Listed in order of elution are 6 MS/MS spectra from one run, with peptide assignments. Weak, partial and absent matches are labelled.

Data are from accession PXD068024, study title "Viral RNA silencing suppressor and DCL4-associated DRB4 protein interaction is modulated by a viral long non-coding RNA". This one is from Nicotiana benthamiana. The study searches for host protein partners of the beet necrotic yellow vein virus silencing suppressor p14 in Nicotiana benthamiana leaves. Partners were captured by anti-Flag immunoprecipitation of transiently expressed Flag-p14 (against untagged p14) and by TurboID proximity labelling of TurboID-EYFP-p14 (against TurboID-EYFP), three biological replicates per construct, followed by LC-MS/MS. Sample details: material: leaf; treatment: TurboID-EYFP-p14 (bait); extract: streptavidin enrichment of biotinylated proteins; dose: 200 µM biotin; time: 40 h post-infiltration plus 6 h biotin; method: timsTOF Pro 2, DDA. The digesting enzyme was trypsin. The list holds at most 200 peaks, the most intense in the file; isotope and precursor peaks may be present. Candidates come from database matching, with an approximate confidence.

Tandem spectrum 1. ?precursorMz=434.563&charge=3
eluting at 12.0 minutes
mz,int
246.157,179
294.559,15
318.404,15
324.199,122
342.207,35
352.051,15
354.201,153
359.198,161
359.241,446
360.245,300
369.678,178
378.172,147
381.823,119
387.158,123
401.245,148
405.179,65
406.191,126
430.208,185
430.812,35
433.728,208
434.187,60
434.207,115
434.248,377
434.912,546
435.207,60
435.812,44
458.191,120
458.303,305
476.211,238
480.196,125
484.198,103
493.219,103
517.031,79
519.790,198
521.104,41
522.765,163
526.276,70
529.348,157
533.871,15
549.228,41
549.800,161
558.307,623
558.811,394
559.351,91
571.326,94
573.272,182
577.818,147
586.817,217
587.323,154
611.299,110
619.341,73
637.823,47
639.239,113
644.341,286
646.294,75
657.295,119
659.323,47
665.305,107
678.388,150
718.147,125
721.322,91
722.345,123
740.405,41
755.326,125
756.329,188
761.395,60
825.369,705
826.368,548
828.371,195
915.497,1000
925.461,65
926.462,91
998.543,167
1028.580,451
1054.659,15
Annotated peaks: 246.157 -> y2, 359.241 -> y3, 458.303 -> y4, 529.348 -> y5, 915.497 -> y8, 1028.580 -> y9, 558.307 -> y10++, 586.817 -> y11++, 342.207 -> y3-NH3, 549.800 -> y10-NH3++, 577.818 -> y11-H2O++, 484.198 -> b5-H2O, 755.326 -> b7-H2O, 756.329 -> b7-NH3, 378.172 -> b7-H2O++, 387.158 -> DRD internal, 558.811 -> y10++ isotope, 587.323 -> y11++ isotope
Call: EGSIDRDAVLAR 0.99

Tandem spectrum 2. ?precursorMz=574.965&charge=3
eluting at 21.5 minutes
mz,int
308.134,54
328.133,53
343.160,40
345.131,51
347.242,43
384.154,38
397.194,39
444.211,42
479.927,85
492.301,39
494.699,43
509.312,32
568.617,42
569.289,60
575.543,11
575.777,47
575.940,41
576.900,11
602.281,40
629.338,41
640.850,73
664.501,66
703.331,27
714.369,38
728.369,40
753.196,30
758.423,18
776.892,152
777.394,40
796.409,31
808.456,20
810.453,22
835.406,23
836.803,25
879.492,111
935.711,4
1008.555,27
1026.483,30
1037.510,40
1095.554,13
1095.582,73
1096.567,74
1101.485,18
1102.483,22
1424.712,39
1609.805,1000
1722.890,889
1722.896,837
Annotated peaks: 509.312 -> y4, 808.456 -> y7, 879.492 -> y8, 1008.555 -> y9, 1095.582 -> y10, 776.892 -> y15++, 1609.805 -> y16, 343.160 -> b4, 444.211 -> b5, 1101.485 -> b12, 796.409 -> y16-H2O++, 569.289 -> precursor-NH3+++, 1722.890 -> precursor, 777.394 -> y15++ isotope, 1102.483 -> b12 isotope
Call: IGGDTAISEAGELYAKK 0.99

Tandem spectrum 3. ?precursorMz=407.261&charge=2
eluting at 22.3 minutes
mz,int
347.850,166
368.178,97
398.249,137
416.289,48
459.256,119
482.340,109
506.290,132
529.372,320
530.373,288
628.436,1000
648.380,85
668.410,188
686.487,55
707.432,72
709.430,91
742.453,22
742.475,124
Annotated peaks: 416.289 -> y4, 529.372 -> y5, 628.436 -> y6, 742.475 -> y7
Call: ANVLGIVK 0.99

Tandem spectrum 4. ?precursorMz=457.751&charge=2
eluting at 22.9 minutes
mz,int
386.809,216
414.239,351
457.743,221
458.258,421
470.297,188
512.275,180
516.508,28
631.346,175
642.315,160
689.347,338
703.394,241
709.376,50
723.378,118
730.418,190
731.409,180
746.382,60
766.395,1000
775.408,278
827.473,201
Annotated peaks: 631.346 -> y5, 730.418 -> y6, 827.473 -> y7, 414.239 -> y7++, 512.275 -> b5
Call: SPVDLLDR 0.90

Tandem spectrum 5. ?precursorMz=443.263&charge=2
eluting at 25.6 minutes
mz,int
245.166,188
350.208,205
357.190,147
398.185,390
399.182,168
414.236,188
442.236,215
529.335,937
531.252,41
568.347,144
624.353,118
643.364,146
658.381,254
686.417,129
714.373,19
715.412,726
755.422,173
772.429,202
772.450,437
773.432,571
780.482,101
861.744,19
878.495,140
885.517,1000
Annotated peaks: 529.335 -> y5, 715.412 -> y6, 772.429 -> y7, 357.190 -> b3, 755.422 -> y7-NH3, 624.353 -> b6-H2O, 885.517 -> precursor
Call: LGWTAIPK 0.70

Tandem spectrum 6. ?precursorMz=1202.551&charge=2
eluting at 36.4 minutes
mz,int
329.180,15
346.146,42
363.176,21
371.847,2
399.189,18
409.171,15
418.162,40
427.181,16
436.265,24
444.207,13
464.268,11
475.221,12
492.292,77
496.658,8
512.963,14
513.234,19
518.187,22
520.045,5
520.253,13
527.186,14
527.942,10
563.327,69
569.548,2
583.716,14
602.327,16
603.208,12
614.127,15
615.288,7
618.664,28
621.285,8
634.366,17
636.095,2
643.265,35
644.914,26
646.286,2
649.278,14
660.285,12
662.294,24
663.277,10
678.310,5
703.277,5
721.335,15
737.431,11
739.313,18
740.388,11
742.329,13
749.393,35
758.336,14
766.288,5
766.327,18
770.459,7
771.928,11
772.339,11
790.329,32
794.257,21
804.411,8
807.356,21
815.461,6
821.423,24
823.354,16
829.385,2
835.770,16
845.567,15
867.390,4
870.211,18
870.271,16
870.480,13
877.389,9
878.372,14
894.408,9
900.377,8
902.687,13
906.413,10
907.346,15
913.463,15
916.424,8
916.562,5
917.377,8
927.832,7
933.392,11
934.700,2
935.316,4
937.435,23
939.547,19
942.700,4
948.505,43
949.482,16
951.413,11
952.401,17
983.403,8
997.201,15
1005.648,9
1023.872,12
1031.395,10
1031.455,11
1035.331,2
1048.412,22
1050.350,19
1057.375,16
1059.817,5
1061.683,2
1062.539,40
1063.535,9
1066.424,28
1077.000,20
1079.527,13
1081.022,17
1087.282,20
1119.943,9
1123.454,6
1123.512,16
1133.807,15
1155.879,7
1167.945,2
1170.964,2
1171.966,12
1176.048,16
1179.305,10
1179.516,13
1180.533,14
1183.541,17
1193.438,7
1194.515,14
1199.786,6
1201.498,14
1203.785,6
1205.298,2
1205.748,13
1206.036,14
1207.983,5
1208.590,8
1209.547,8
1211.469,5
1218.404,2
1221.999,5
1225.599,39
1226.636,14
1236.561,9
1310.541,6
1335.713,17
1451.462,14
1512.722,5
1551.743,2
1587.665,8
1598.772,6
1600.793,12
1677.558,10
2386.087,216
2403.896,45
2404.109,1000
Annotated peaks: 492.292 -> y4, 563.327 -> y5, 634.366 -> y6, 749.393 -> y7, 948.505 -> y9, 1062.539 -> y10, 1225.599 -> y11, 937.435 -> y17++, 1081.022 -> y20++, 444.207 -> b4, 678.310 -> b6, 807.356 -> b7, 951.413 -> b9, 1066.424 -> b10, 1179.516 -> b11, 1208.590 -> y11-NH3, 427.181 -> b4-NH3, 513.234 -> b5-H2O, 790.329 -> b7-NH3, 933.392 -> b9-H2O, 1048.412 -> b10-H2O, 329.180 -> a3, 2404.109 -> precursor, 1063.535 -> y10 isotope
Call: QDISSFESGDIYNQADAAGFIR 0.98